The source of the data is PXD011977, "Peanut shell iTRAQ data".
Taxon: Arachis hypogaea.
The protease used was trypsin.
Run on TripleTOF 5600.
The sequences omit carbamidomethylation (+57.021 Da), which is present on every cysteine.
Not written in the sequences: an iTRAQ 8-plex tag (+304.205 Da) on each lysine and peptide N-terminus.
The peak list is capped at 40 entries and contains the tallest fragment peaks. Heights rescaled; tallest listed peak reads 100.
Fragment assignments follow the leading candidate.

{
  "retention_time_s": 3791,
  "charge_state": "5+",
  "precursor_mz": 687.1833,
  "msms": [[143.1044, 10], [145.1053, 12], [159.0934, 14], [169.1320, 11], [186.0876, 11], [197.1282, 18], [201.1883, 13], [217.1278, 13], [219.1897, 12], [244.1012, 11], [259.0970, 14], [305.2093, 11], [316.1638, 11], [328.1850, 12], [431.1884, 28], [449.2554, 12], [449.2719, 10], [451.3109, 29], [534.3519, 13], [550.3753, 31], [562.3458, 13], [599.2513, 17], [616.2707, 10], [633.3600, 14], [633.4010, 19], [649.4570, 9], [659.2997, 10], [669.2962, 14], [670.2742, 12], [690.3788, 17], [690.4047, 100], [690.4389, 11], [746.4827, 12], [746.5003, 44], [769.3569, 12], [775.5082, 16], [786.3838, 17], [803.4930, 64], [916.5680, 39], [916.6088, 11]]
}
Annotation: 451.3109 (y1+ +K), 550.3753 (y2+ +V), 649.4570 (y3+ +V), 746.5003 (y4+ +P), 449.2719 (b2+ +GS), 562.3458 (b3+ +L), 690.4047 (b5+ +AG), 803.4930 (b6+ +L), 916.5680 (b7+ +L), 534.3519 (a3+), 169.1320 (PV-CO internal), 186.0876 (AN internal), 197.1282 (PV internal), 316.1638 (PFA internal), 328.1850 (VLD internal), 431.1884 (PFAD internal), 616.2707 (PFADAN internal), 305.2093 (cleaved tag)
Assignment: GSLAGLLPFADANAVVLDMANEVLPVVK [highly likely, 90%]
PTMs: only the fixed ones; Chemical formula: C142[13C]14H259N37[15N]2O44S; Calculated monoisotopic mass: 3430.9359 Da; Bond coverage: 9 of 27; Protein match: Uncharacterized protein (Ahy_A01g004804, A0A445EXA4); Position in protein: 626-653; Organism: Arachis hypogaea; Precursor neutral mass: 3430.880 Da